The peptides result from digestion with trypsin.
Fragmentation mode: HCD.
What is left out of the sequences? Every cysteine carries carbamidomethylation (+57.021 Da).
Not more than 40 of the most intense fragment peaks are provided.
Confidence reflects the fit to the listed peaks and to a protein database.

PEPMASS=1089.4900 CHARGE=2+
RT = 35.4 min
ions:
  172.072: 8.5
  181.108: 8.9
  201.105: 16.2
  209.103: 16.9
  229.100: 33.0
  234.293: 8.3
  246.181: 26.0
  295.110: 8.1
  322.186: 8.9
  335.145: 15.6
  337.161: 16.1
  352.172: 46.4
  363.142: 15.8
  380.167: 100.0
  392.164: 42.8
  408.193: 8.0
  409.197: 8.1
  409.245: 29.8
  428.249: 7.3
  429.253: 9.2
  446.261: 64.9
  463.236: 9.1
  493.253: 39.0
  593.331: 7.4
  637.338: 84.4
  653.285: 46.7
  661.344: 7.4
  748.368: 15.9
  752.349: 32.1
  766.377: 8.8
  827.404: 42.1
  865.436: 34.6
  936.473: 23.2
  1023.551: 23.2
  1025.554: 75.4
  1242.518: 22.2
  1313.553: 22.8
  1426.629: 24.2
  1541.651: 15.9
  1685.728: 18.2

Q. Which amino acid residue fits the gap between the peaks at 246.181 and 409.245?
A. The two peaks differ by 163.064; this matches tyrosine (Y), residue mass 163.063.

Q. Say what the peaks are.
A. [(172.072, "b1"), (181.108, "internal-AH-CO"), (201.105, "internal-PM-CO"), (209.103, "internal-AH"), (229.100, "internal-PM"), (246.181, "y2"), (295.110, "internal-MY"), (322.186, "internal-AHL"), (352.172, "a3"), (363.142, "b3-NH3"), (380.167, "b3"), (392.164, "internal-PMY"), (409.245, "y3"), (493.253, "b4"), (637.338, "y5"), (653.285, "b5"), (748.368, "y6-H2O"), (752.349, "b6"), (766.377, "y6"), (865.436, "b7"), (936.473, "b8"), (1242.518, "y10"), (1313.553, "y11"), (1426.629, "y12"), (1541.651, "b13"), (1685.728, "y14")]

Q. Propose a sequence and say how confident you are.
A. (+43.01)-QAHLCVLASNCDEPMYVK (confident, 99%)

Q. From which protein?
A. Small ribosomal subunit protein eS12 (RPS12, P25398), residues 46 to 63.

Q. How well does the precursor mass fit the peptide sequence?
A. With a calculated m/z of 1089.4925, the error comes to -2.3 ppm.

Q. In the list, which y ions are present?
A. y2, y3, y5, y6, y10, y11, y12 and y14.

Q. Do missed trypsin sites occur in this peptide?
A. There are none.